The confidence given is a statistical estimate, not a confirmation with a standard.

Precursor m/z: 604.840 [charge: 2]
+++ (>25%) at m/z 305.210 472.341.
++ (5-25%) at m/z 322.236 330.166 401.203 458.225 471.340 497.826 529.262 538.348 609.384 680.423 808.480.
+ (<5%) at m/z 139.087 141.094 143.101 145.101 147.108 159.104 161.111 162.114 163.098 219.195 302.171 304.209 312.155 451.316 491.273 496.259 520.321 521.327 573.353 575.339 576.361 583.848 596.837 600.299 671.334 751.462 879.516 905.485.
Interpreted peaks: 451.32 is y1 | 538.35 is y2 | 609.38 is y3 | 680.42 is y4 | 751.46 is y5 | 808.48 is y6 | 879.52 is y7 | 330.17 is b3 | 401.20 is b4 | 458.23 is b5 | 529.26 is b6 | 600.30 is b7 | 671.33 is b8 | 521.33 is y2-17 | 312.16 is b3-18 | 302.17 is a3 | 305.21 is tag ion
Peptide candidates: {"[+42.0106]-SSIAGAAASK[+304.2054]": "99%"}
Formula: C44[13C]7H89N14[15N]O18 | Theoretical neutral mass: 1207.6715 Da | Intensity explained: 40% | Cleavages seen: 7 of 9 | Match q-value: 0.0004 | Protein: Peroxisomal membrane protein (PTTT1_LOCUS985, A0A8J9S1A6) | Species: Phaeodactylum tricornutum | Measured neutral mass: 1207.665 Da | Residues whose order the peaks leave open: S1-I3

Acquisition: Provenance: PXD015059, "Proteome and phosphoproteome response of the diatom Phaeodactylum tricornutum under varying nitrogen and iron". Organism: Phaeodactylum tricornutum. Sample details: material: cells. The protein sample was treated with trypsin for digestion. Measurements were performed with LTQ Orbitrap Velos as the instrument.